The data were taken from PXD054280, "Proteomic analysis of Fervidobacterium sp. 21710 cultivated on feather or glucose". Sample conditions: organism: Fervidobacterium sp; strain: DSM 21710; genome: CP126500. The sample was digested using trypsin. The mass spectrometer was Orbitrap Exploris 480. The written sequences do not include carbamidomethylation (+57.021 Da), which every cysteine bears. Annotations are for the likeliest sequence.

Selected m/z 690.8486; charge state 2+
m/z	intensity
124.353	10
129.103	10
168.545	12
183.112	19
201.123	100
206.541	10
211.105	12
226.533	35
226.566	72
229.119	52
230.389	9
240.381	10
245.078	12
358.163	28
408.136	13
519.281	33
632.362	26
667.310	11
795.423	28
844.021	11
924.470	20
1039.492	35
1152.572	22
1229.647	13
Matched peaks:
m/z 519.281: y5
m/z 632.362: y6
m/z 795.423: y7
m/z 924.470: y8
m/z 1039.492: y9
m/z 1152.572: y10
m/z 229.119: b2
m/z 129.103: y1-18
m/z 211.105: b2-18
m/z 201.123: a2
m/z 245.078: int. DE
m/z 358.163: int. LDE
Putative peptide: EVLDEYISDVAK (99%)
Cleavages seen: 6 of 11